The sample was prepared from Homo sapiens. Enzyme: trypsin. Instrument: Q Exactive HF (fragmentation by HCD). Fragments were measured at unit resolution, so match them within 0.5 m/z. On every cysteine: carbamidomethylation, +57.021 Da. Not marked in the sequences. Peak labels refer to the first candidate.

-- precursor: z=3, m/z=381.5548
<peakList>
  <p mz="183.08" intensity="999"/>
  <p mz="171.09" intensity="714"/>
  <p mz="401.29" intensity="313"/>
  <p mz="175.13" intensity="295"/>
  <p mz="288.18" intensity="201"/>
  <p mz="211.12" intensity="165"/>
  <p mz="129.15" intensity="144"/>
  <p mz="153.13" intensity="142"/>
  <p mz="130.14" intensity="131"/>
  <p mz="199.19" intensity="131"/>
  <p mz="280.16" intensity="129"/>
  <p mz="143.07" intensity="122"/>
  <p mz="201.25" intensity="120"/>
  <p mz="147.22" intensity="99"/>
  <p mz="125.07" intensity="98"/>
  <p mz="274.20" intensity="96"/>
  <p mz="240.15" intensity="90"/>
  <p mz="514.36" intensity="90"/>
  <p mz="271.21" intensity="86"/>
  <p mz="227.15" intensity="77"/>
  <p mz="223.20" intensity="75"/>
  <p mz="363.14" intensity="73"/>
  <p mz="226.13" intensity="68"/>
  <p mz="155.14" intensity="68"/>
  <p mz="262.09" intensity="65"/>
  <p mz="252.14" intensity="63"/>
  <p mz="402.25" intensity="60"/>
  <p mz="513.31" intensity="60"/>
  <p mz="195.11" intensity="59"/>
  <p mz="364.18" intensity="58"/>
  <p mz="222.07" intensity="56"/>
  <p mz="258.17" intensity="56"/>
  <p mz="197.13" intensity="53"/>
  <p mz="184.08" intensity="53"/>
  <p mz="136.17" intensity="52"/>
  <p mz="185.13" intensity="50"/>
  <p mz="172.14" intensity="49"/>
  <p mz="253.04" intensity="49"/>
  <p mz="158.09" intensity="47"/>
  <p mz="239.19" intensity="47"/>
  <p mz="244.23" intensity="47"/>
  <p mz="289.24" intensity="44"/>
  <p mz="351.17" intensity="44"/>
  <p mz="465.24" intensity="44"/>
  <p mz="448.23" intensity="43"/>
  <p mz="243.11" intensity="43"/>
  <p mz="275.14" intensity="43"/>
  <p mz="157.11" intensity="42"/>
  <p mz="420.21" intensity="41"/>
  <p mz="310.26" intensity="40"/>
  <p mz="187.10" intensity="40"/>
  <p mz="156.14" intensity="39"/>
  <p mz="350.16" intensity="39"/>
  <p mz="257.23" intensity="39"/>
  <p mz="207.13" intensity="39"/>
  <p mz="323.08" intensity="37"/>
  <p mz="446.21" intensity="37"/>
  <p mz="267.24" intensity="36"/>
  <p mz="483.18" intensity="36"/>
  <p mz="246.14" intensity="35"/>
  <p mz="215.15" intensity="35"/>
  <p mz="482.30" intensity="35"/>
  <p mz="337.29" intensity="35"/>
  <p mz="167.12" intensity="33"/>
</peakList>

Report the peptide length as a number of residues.
Its length is 9 residues.

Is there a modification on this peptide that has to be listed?
No, none.

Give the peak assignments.
175.13 [y1] | 201.25 [y3++] | 240.15 [b2-H2O] | 258.17 [b2] | 271.21 [y2-NH3] | 288.18 [y2] | 401.29 [y3] | 402.25 [y3 13C] | 514.36 [y4]

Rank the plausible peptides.
EKQNEIILR
Probability: 0.95

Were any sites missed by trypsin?
1: after K2.

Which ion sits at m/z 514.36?
What appears at m/z 514.36 is y4, namely the last 4 residues (IILR), charge 1+.

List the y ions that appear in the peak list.
y1, y2, y3 and y4.